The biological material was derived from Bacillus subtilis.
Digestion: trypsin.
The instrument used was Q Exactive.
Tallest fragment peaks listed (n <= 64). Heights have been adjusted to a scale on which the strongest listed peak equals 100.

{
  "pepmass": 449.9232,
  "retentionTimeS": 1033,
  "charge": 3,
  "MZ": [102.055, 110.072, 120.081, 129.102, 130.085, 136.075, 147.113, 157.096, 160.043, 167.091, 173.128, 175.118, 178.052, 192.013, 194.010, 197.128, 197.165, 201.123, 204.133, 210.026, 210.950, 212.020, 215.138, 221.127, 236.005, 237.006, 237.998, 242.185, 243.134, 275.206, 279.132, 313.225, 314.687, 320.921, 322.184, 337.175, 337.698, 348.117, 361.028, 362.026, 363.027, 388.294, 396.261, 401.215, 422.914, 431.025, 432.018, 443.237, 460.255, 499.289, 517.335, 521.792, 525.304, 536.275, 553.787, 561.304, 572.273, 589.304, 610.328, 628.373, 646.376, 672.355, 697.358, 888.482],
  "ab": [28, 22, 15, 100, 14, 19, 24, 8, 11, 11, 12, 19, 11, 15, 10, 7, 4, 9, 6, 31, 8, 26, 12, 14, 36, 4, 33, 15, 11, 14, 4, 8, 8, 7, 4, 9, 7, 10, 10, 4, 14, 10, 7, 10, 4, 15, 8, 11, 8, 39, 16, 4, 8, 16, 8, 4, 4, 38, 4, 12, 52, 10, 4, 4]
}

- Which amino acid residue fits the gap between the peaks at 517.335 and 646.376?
  The step is 129.041; glutamate (E) has residue mass 129.043 and matches it.

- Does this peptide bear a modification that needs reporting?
  Yes, specifically oxidation on M4.

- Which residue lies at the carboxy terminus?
  K, that is, lysine.

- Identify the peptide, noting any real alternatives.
  KIAM[+15.9949]EIEELKK
Conf.: 99%

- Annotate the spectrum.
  {"147.113": "y1", "275.206": "y2", "388.294": "y3", "517.335": "y4", "646.376": "y5", "553.787": "y9^2+", "610.328": "y10^2+", "242.185": "b2", "313.225": "b3", "460.255": "b4", "589.304": "b5", "129.102": "y1-18", "130.085": "y1-17", "628.373": "y5-18", "314.687": "y5-18^2+", "521.792": "y9-64^2+", "396.261": "b4-64", "443.237": "b4-17", "525.304": "b5-64", "572.273": "b5-17", "561.304": "a5", "102.055": "immonium E"}

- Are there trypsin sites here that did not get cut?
  Missed sites: 2, after K1 and K10.

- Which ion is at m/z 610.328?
  The peak at m/z 610.328 is assigned to y10^2+, which represents the last 10 residues (IAMEIEELKK), charge 2+.

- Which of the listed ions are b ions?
  b2, b3, b4 and b5.

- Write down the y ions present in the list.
  y1, y2, y3, y4, y5, y9 and y10.